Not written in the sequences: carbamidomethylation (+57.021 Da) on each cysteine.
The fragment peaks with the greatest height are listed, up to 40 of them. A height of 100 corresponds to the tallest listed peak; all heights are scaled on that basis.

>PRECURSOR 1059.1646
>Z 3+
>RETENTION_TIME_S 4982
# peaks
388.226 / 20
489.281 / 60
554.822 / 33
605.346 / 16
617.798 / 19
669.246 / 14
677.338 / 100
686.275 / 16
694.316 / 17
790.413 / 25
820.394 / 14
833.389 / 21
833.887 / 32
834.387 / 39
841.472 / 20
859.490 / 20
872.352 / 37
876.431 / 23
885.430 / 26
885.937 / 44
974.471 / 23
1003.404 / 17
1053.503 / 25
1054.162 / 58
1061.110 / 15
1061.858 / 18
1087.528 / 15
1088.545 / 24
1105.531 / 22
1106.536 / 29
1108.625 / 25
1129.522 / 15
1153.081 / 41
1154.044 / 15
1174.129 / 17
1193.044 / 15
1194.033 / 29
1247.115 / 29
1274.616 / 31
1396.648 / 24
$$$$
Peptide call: MLATCLHFLCGTPYIYQGEEIGMTNVR selected as M+1 (0.85); or none of these (0.15)
PTMs: only the fixed ones
Elemental formula: C139H216N36O41S4
Theoretical neutral mass: 3173.4807 Da
Share of listed intensity explained: 49%
Stretches of unproven order: M1-F8, C10-T12, P13-Y14, Y16-Q17, G18-E20, G22-M23, N25-R27
Annotated peaks: 388.226 (y_3), 489.281 (y_4), 677.338 (y_6), 790.413 (y_7), 1105.531 (y_10), 1396.648 (y_12), 885.430 (y_15^2), 974.471 (b_8), 1087.528 (b_9), 833.389 (b_14^2), 1193.044 (b_20^2), 876.431 (y_15-H2O^2), 694.316 (b_12-H2O^2), 833.887 (b_14^2+i), 834.387 (b_14^2+2i), 885.937 (y_15^2+i), 1106.536 (y_10+i)

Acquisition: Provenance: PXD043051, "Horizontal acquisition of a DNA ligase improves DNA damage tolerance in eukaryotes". Derived from Adineta vaga. Recorded for this sample: material: whole animal soluble protein extract. The enzyme used for digestion was trypsin. Which instrument? timsTOF Pro.